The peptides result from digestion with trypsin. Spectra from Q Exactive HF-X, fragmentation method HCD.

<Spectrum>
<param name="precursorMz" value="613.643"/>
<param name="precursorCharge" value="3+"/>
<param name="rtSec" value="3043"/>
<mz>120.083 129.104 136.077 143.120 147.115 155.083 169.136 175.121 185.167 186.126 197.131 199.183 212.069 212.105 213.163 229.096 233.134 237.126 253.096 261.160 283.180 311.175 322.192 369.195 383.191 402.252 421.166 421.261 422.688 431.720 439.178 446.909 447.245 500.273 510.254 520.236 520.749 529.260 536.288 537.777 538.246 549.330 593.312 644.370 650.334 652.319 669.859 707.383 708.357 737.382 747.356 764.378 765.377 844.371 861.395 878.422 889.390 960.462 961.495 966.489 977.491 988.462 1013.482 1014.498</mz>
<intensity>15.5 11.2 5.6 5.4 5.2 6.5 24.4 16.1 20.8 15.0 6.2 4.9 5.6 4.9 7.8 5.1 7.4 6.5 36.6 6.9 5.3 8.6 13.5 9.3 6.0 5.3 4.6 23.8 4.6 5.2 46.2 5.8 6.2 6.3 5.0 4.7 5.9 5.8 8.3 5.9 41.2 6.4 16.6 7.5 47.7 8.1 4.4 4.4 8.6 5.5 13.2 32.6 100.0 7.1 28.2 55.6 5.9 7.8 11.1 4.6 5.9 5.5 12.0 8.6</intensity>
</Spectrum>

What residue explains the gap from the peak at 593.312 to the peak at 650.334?
The gap comes to 57.022. The residue that fits is glycine (G), residue mass 57.021.

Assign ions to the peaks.
- y1 +R, 175.121
- y2 +F, 322.192
- y3 +V, 421.261
- y4 +D, 536.288
- y5 +G, 593.312
- y6 +G, 650.334
- y7 +N, 764.378
- y8 +N, 878.422
- y9 +V, 977.491
- y10^2+ +P, 537.777
- b2 +DH, 253.096
- b3 +W, 439.178
- b4 +V, 538.246
- b6 +IG, 708.357
- b7 +G, 765.377
- b7^2+, 383.191
- b8^2+ +P, 431.720
- b9 +V, 961.495
- b13^2+, 652.319
- y8-NH3, 861.395
- y9-NH3, 960.462
- y10-NH3^2+, 529.260
- b3-H2O, 421.166
- b4-H2O, 520.236
- a4, 510.254
- a7, 737.382
- internal GP, 155.083
- internal PV-CO, 169.136
- internal VI-CO, 185.167
- internal PV, 197.131
- internal GGP, 212.105
- internal VI, 213.163
- internal NN, 229.096
- internal PVN, 311.175
- Imm-F, 120.083

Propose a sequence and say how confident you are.
DHWVIGGPVNNGGDVFR [0.99]

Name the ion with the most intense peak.
m/z: 765.377 | Ion: b7 | Description: the first 7 residues (DHWVIGG), charge 1+